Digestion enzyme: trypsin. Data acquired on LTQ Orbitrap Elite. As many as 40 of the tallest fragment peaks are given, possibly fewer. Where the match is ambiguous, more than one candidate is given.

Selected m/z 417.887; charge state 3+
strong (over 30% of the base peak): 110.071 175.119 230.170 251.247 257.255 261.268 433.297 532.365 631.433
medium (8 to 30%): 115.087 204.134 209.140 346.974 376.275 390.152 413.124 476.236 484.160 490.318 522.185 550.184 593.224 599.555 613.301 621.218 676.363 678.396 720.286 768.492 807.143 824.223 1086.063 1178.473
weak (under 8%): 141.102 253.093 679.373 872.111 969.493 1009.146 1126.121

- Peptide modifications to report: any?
  Yes, this peptide has carbamidomethylation on C2 and a TMT 6/10/11-plex tag on K9.

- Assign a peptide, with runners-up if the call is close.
  1. AC[Carbamidomethyl]DHHVVGK[TMT6plex] (99%)

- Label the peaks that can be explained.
  immonium H at 110.071, intact tag at 230.170, y(1) at 376.275, internal DHH at 390.152, internal C[Carbamidomethyl]DH at 413.124, y(2) at 433.297, b(4) at 484.160, y(3) at 532.365, internal C[Carbamidomethyl]DHH at 550.184, a(5) at 593.224, b(5) at 621.218, y(4) at 631.433, b(6) at 720.286, y(5) at 768.492

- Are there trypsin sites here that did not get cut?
  No missed sites.

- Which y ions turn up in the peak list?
  y1, y2, y3, y4 and y5.

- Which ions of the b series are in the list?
  b4, b5 and b6.

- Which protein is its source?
  Cathepsin B-like cysteine proteinase (MGAL_10B076451, A0A8B6DHE3), residues 189 to 197.